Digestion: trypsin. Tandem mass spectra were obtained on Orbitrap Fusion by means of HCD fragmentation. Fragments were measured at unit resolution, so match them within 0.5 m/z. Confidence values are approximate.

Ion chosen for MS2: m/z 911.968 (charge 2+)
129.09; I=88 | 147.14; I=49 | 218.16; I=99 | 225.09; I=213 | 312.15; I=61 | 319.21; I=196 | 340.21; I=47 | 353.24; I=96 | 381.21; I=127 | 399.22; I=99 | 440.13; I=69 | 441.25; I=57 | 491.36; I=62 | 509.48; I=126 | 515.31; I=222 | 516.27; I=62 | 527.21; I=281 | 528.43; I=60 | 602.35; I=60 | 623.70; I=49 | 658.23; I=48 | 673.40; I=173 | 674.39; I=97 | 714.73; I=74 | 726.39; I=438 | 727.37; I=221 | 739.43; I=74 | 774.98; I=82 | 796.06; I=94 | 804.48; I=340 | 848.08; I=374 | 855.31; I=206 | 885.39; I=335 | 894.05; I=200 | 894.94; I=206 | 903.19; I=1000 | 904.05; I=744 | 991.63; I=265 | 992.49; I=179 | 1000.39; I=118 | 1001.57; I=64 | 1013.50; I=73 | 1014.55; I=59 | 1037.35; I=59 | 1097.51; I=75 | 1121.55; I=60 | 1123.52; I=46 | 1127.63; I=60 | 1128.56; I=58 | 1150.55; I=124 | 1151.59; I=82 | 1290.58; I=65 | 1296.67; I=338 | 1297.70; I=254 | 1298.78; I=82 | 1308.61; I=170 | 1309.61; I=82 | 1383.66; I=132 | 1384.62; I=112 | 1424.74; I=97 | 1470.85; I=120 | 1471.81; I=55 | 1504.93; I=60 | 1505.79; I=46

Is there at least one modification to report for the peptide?
No, nothing to report.

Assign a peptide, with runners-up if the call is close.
{"KSHSSPSLNPDASPVTAK": "99%"}

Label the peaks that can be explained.
129.09 -> y1-H2O; 147.14 -> y1; 218.16 -> y2; 319.21 -> y3; 353.24 -> b3; 440.13 -> b4; 491.36 -> y10-H2O++; 515.31 -> y5; 516.27 -> y5 isotope; 527.21 -> b5; 602.35 -> y6; 673.40 -> y7; 674.39 -> y7 isotope; 804.48 -> y16++; 848.08 -> y17++; 885.39 -> y9; 903.19 -> precursor-H2O++; 1150.55 -> b11; 1151.59 -> b11 isotope; 1290.58 -> b13-H2O; 1296.67 -> y13; 1297.70 -> y13 isotope; 1308.61 -> b13; 1309.61 -> b13 isotope; 1383.66 -> y14; 1384.62 -> y14 isotope; 1470.85 -> y15; 1471.81 -> y15 isotope; 1504.93 -> b15; 1505.79 -> b15 isotope

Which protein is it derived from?
PH and SEC7 domain-containing protein 3 (Psd3, Q2PFD7), residues 997 to 1014.

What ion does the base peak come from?
m/z 903.19 represents precursor-H2O++, namely the whole peptide after loss of water.

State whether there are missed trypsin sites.
1 skipped, after K1.

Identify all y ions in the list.
y1, y2, y3, y5, y6, y7, y9, y13, y14, y15, y16 and y17.